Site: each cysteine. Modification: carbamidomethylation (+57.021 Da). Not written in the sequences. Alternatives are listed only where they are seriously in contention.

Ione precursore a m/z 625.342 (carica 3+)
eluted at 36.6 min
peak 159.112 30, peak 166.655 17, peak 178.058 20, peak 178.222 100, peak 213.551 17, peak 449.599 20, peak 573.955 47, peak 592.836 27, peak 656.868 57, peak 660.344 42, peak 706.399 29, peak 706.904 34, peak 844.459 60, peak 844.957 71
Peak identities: y11++ (592.836) | y12++ +Q (656.868) | y13++ +V (706.399) | y15++ +FE (844.459) | a2 (159.112) | y13++ M+1 (706.904) | y15++ M+1 (844.957)
Call: SVFEVQAVRPGETVTVR
Confidence: highly likely
Other contenders: n/a
Calculated mass: 1873.0058 Da; Bonds covered: 4 of 16; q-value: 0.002; From protein: SEC-C motif domain protein (MSMEI_1247, I7FFT2); Protein's organism: Mycolicibacterium smegmatis

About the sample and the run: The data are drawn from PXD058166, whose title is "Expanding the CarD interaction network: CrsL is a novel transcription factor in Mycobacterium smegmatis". The sample was taken from Mycolicibacterium smegmatis. The peptides come from proteins digested with trypsin. Data were collected with HCD fragmentation on Orbitrap Fusion Lumos.